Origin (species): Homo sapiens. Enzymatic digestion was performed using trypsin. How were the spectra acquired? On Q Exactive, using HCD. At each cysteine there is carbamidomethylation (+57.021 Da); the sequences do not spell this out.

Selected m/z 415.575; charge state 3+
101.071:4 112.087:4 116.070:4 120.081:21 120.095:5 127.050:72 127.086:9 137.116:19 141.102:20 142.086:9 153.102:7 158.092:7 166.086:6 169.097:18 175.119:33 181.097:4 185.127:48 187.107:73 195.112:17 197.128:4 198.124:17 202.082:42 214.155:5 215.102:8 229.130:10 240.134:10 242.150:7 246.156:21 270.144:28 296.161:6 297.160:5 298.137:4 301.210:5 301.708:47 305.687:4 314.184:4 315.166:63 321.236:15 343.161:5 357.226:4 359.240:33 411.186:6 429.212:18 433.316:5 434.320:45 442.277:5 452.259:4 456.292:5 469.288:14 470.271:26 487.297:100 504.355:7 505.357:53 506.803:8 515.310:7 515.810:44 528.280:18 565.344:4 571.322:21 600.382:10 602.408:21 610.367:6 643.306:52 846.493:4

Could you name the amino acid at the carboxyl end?
R, arginine.

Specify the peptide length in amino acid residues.
The peptide is 10 residues long.

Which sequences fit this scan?
1. DVFR(+10)DPALK(+8)R(+10) | 99%

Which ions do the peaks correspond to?
185.13: y1
321.24: y2
434.32: y3
505.36: y4
602.41: y5
301.71: y5++
442.28: y7++
515.81: y8++
565.34: y9++
215.10: b2
528.28: b4
643.31: b5
506.80: y8-H2O++
187.11: a2
429.21: int. FR(+10)D
120.08: imm F

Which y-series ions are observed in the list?
y1, y2, y3, y4, y5, y7, y8 and y9.